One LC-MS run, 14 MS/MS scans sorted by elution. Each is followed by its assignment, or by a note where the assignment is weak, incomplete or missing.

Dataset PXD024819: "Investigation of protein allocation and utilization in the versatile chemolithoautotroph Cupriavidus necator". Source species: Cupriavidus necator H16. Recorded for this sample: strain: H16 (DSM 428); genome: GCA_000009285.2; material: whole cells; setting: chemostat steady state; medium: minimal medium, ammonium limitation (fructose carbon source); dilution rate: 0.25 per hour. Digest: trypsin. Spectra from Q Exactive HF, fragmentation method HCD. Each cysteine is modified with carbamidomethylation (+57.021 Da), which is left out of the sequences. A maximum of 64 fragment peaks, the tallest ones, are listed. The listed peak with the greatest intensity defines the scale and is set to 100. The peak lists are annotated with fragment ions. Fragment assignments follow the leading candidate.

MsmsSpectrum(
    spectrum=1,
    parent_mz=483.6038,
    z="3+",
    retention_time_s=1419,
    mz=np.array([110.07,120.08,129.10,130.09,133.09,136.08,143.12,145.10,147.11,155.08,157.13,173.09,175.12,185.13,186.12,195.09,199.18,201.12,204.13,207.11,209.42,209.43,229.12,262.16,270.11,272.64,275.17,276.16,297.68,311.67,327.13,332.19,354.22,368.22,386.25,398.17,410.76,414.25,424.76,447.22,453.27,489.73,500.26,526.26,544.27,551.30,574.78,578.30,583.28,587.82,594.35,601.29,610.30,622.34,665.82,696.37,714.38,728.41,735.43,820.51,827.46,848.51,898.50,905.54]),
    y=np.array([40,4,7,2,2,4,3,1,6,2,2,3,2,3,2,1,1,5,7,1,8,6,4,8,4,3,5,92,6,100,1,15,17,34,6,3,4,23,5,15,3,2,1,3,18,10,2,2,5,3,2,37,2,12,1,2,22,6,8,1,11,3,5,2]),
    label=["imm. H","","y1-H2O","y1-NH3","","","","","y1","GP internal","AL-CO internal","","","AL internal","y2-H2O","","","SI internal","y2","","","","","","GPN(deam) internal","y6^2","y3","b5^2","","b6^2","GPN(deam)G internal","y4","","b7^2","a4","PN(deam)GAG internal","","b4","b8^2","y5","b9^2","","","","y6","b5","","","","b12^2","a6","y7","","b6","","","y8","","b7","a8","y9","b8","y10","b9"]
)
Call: RGSIHALIGPN(deam)GAGK
How sure: very strong
Matched intensity: 84%
Bond coverage: 11 of 14

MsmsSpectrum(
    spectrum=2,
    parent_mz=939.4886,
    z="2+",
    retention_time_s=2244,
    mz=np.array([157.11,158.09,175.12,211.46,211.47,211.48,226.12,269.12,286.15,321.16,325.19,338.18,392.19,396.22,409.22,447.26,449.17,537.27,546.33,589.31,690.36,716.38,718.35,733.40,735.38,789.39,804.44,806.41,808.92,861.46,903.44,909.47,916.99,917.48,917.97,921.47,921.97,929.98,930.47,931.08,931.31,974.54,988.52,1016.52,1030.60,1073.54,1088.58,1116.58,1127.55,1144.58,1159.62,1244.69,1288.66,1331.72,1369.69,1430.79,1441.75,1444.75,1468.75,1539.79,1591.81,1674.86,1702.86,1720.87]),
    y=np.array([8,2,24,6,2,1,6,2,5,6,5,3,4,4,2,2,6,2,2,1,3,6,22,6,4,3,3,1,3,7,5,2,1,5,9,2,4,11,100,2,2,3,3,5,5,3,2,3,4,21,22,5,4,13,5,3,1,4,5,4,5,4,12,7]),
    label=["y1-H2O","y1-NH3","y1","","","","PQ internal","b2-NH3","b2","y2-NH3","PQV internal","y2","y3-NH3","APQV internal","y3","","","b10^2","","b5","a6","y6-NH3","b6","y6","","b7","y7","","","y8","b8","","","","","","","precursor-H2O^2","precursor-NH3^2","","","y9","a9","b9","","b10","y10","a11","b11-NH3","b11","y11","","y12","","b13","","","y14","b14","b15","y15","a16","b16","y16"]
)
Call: REFGVEANIGAPQVAYR picked at isotope +1
How sure: very strong
Matched intensity: 82%
Bond coverage: 14 of 16

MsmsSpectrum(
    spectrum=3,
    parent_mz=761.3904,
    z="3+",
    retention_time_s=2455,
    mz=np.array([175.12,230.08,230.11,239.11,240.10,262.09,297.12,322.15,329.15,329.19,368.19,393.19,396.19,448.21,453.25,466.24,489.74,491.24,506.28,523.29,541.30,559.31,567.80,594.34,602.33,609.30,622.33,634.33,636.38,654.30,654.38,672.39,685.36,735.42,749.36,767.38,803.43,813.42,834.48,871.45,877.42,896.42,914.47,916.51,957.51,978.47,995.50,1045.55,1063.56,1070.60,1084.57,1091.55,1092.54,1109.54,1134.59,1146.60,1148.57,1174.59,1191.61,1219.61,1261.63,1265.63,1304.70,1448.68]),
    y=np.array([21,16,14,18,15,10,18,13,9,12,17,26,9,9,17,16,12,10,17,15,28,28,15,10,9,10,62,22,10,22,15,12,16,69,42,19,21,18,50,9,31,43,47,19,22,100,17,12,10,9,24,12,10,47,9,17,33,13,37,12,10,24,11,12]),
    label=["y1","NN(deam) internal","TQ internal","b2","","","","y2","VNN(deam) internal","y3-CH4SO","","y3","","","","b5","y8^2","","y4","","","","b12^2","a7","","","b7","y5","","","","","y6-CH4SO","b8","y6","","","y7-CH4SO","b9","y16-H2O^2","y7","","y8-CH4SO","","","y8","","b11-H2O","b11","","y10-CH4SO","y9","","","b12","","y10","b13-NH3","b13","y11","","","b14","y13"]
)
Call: THGGIGVLVNN(deam)AGITQDQLAM(ox)R
How sure: weak
Close rivals: THGGIGVLVN(deam)NAGITQDQLAM(ox)R - very weak

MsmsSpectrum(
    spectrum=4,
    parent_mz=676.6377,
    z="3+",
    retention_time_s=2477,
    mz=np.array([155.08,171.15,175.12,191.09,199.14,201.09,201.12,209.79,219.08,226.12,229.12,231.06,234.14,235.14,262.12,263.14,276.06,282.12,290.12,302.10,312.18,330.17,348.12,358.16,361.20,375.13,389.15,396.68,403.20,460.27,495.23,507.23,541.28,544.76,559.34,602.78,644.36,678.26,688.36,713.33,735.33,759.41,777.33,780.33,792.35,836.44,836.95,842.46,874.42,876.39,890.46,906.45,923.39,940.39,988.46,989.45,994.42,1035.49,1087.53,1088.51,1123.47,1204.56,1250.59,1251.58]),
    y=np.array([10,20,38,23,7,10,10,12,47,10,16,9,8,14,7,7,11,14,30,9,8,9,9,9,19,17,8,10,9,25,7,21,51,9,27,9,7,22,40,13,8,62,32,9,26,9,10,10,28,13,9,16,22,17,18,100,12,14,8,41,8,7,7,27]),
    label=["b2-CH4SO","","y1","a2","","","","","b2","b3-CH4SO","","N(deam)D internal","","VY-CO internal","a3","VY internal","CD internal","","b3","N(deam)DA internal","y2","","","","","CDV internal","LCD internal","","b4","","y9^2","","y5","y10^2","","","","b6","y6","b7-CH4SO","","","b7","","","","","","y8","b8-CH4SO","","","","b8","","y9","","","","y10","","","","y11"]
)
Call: M(ox)AALCDVYVN(deam)DAFGTAHR
How sure: very strong
Matched intensity: 57%
Bond coverage: 12 of 17

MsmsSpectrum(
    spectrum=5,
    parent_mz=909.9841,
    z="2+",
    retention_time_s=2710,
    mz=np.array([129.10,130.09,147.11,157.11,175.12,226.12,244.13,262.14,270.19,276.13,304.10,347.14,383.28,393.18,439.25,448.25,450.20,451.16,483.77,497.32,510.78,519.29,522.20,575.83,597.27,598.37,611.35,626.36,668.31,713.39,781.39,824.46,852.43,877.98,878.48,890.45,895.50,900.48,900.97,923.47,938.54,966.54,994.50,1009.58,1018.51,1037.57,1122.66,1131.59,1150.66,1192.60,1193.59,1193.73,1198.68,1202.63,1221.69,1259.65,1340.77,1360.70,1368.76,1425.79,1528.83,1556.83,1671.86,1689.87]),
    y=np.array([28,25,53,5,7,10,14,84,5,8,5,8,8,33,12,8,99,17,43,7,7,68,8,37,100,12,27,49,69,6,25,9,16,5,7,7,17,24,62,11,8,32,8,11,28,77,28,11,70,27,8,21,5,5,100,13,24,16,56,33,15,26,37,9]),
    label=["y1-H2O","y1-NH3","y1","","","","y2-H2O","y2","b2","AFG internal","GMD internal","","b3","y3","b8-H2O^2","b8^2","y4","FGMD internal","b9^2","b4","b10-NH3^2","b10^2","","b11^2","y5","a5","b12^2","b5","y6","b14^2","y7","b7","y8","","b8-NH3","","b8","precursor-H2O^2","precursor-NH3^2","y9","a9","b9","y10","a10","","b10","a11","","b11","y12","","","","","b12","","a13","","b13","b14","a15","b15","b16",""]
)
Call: RIINEPTAAALAFGMDK picked at isotope +1
How sure: very strong
Matched intensity: 90%
Bond coverage: 14 of 16

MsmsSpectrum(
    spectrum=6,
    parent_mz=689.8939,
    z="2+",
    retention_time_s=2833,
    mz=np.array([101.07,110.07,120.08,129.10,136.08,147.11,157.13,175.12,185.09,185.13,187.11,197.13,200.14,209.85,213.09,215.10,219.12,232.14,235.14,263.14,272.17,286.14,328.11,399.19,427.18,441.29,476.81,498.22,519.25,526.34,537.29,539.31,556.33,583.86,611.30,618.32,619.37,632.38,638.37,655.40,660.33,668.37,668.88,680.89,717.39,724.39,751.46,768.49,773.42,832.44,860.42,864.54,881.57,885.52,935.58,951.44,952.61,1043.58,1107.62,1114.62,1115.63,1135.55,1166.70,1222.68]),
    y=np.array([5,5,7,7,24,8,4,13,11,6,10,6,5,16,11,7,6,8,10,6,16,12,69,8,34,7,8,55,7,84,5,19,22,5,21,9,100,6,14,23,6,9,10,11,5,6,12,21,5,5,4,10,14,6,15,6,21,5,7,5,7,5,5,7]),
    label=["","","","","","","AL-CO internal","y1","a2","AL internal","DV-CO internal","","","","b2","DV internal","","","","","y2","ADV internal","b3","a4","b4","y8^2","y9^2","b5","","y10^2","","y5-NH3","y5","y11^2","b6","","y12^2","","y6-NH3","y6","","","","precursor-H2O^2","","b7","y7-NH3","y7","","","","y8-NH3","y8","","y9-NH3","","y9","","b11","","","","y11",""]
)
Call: (+26)-DADVALLVGARPR
How sure: strong
Matched intensity: 75%
Bond coverage: 10 of 12

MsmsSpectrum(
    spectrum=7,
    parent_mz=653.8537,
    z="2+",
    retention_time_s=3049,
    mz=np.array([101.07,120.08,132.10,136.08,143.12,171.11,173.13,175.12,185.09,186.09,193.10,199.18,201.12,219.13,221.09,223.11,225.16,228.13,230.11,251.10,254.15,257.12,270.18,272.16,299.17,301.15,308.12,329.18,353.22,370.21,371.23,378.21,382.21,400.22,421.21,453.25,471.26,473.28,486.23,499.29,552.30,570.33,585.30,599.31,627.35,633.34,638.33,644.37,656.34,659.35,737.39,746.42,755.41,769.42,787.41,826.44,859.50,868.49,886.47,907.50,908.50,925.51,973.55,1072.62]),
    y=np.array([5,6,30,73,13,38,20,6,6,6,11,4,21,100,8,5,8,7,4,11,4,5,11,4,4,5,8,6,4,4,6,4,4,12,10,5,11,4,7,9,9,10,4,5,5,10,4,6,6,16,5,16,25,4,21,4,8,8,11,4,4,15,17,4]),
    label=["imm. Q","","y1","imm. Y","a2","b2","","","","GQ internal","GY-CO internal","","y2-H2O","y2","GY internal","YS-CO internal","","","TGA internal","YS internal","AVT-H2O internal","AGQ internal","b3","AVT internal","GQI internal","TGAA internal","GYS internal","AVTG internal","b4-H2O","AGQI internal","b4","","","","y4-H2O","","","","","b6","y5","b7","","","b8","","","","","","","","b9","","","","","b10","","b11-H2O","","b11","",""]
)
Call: VAVTGAAGQIGYSL
How sure: very strong
Matched intensity: 66%
Bond coverage: 11 of 13

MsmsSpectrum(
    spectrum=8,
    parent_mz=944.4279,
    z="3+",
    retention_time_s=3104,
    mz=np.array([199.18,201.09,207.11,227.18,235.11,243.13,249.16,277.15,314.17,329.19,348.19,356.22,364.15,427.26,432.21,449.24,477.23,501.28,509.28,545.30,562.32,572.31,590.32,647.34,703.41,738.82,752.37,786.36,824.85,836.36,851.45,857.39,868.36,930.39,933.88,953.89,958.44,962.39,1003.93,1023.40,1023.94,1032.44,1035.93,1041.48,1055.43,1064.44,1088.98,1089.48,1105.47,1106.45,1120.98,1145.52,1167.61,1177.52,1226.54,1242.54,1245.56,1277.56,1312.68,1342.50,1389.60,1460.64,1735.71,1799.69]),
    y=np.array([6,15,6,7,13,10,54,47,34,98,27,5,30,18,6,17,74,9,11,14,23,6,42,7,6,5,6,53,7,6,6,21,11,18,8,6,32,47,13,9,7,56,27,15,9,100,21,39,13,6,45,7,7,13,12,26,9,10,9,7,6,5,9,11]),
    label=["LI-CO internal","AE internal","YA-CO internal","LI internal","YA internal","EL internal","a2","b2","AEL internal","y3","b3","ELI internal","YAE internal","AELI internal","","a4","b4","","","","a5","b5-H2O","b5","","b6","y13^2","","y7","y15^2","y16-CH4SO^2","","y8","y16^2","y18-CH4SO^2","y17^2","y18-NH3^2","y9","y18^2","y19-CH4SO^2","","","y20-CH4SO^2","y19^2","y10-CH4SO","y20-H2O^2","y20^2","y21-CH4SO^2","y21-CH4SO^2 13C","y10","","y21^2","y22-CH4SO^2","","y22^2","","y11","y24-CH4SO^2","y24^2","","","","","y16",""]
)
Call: IYAELIGFGMSGDAYHM(ox)TAPNMDGPR picked at isotope +1
How sure: strong
Matched intensity: 89%
Bond coverage: 17 of 25

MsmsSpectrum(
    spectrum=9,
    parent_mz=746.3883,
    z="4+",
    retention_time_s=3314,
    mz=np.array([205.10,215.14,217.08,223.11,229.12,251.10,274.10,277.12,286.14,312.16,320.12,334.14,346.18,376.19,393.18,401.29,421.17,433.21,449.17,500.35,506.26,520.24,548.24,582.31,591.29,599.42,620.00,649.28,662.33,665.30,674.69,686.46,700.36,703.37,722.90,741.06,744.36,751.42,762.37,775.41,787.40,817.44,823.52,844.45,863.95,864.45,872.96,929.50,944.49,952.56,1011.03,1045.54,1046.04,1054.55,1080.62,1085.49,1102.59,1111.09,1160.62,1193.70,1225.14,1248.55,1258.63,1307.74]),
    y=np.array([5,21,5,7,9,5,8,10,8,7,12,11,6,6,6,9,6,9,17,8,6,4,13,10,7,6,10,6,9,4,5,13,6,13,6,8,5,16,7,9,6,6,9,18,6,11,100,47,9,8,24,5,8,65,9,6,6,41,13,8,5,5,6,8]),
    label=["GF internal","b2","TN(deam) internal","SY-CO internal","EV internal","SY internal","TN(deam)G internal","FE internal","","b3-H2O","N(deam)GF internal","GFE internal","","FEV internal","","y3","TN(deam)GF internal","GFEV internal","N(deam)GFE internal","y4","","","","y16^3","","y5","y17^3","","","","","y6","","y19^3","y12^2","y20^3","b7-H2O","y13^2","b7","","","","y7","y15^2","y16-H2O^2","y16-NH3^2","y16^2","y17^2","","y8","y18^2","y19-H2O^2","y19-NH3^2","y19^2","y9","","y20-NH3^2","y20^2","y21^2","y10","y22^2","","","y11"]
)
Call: LTN(deam)GFEVISYIGGEGHNLQEHSVVLIR
How sure: very strong
Matched intensity: 83%
Bond coverage: 20 of 26

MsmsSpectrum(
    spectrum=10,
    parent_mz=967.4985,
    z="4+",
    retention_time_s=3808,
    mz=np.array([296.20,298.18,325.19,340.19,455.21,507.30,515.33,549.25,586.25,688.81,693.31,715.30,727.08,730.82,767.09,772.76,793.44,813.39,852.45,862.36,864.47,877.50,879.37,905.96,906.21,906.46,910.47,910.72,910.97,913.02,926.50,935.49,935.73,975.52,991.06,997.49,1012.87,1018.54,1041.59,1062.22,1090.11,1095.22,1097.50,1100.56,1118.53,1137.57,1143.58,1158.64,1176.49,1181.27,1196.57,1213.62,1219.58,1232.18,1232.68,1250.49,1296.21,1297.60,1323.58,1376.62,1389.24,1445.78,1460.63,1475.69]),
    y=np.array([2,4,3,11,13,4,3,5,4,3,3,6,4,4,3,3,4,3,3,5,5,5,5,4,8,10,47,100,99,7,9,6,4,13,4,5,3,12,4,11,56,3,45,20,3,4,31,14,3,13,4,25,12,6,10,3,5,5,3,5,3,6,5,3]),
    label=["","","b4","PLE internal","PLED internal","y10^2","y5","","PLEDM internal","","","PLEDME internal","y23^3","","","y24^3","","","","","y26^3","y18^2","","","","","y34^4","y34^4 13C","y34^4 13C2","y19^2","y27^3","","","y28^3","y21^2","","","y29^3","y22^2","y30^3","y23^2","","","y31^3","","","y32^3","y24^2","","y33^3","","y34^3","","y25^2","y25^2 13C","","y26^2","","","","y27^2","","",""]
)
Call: AGVPLEDMEFWQFHPTGVAGAGVLITEGVRGEGGILR picked at isotope +1
How sure: very strong
Matched intensity: 75%
Bond coverage: 18 of 36

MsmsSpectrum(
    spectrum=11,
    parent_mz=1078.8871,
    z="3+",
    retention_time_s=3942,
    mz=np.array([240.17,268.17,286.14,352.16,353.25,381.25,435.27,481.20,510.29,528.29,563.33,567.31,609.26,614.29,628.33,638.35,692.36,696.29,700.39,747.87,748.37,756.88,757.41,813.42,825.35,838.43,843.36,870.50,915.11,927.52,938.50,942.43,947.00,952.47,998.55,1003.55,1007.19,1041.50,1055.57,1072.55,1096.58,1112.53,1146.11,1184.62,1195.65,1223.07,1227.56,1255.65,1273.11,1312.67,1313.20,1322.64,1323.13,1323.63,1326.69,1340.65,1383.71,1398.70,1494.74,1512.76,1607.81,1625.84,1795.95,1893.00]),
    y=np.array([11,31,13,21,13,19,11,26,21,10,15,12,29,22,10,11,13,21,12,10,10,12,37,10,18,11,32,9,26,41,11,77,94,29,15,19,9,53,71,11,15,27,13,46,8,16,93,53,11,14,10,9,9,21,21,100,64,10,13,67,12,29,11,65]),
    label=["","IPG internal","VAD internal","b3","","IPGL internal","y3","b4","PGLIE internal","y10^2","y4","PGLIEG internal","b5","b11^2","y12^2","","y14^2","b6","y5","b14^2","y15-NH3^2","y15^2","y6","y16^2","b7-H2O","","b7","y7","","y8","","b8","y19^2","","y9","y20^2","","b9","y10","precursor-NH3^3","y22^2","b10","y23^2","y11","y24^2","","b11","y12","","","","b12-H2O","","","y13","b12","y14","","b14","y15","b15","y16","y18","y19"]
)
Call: VDHEQSFVVADIPGLIEGAAEGAGLGHQFLR picked at isotope +2
How sure: very strong
Matched intensity: 87%
Bond coverage: 26 of 30

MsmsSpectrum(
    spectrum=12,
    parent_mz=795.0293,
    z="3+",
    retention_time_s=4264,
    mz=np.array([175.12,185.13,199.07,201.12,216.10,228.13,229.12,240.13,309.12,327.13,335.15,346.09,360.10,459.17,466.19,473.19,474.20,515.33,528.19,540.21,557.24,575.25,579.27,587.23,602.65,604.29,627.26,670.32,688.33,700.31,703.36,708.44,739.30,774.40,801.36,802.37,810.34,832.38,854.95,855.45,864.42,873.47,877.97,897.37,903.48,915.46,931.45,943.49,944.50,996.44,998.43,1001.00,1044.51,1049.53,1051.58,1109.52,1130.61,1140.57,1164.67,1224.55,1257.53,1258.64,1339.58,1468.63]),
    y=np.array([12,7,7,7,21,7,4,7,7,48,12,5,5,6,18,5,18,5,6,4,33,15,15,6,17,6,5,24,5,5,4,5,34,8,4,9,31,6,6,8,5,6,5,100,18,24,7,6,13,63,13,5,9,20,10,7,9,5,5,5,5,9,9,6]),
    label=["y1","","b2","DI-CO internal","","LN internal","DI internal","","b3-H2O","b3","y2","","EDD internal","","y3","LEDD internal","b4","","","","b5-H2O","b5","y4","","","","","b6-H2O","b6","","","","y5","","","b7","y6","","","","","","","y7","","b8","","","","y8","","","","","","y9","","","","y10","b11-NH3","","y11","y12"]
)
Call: (+26)-DGQFTLNLEDDIVSACLMCR
How sure: strong
Matched intensity: 65%
Bond coverage: 18 of 19

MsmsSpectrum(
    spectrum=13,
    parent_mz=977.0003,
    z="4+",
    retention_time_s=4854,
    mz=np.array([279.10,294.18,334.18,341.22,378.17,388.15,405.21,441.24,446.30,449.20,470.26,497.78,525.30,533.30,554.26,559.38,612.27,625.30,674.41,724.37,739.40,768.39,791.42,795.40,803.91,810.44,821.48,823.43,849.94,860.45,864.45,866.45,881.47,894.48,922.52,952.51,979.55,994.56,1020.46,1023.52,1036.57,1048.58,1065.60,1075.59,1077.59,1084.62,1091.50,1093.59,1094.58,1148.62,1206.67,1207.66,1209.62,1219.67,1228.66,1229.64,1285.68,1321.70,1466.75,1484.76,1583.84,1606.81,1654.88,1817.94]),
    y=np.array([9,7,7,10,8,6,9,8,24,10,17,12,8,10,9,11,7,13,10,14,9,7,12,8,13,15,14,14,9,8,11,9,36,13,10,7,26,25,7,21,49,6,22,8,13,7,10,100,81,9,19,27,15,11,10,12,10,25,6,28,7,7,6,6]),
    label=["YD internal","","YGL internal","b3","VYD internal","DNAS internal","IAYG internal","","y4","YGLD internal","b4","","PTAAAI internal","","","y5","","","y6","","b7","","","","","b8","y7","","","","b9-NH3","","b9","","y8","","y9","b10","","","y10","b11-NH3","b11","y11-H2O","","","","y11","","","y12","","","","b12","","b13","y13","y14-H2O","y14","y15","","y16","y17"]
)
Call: LLNEPTAAAIAYGLDNASEGIYAVYDLGGGTFDISVLK picked at isotope +3
How sure: very strong
Matched intensity: 59%
Bond coverage: 23 of 37

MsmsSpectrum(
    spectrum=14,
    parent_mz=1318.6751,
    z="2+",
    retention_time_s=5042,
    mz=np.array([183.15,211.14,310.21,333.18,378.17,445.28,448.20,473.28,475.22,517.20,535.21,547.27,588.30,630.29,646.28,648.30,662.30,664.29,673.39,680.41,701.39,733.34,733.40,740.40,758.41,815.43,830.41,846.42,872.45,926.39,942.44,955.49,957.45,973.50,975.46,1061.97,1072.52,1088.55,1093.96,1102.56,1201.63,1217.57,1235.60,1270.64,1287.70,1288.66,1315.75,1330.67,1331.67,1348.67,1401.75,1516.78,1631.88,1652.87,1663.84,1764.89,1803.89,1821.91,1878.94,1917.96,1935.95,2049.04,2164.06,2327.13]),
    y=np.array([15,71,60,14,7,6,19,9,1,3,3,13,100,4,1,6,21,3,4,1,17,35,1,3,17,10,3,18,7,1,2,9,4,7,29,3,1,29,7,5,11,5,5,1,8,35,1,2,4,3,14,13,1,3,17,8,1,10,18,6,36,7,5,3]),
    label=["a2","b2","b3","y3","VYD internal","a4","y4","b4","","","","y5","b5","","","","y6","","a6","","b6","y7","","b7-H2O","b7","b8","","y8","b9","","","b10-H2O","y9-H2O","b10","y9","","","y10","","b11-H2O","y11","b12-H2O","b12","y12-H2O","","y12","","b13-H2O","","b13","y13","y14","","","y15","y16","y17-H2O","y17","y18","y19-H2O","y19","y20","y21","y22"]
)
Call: (+26)-IAVYDLGGGTFDISIIEIADVDGEK
How sure: strong
Matched intensity: 92%
Bond coverage: 21 of 24